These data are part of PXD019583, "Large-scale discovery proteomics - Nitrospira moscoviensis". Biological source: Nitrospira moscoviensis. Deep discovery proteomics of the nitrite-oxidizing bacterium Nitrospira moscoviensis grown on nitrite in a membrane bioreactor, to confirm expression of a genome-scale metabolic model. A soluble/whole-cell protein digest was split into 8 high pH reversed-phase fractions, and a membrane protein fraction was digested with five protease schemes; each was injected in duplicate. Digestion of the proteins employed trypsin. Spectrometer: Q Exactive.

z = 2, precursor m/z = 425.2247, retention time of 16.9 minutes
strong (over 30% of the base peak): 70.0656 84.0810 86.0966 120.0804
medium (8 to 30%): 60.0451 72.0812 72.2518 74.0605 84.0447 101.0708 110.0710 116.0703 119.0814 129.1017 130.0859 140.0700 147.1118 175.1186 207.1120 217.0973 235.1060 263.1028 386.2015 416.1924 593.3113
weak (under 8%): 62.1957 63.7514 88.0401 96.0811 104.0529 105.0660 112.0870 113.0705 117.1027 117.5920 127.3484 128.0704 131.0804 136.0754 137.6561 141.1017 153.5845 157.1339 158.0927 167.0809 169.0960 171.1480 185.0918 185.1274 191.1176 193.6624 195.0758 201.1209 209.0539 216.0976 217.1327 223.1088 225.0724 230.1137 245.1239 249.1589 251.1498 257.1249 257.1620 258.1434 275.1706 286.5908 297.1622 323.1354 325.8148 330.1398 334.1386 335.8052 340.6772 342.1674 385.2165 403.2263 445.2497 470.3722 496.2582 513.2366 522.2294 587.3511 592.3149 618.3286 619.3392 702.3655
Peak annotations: immonium Q-NH3 84.0447, immonium K-NH3 84.0810, immonium L/I 86.0966, immonium D 88.0401, immonium Q 101.0708, immonium F 120.0804, y1-H2O 129.1017, y1-NH3 130.0859, y1 147.1118, a2 235.1060, y2-H2O 257.1620, y2-NH3 258.1434, b2 263.1028, y2 275.1706, b3 334.1386, y3-H2O 385.2165, y3-NH3 386.2015, y3 403.2263, y5 587.3511, y6 702.3655
Possible identities: {"FDAIQQK": "85%"}
Mods: none
Molecular formula: C38H60N10O12
Precursor error: -5.1 ppm
Intensity explained: 42%
Cleavages seen: 6 of 6
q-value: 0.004
Source protein: Small ribosomal subunit protein uS7 (rpsG, A0A0K2G9L3)
Neutral mass: 848.435 Da
Termini: one end was not made by the enzyme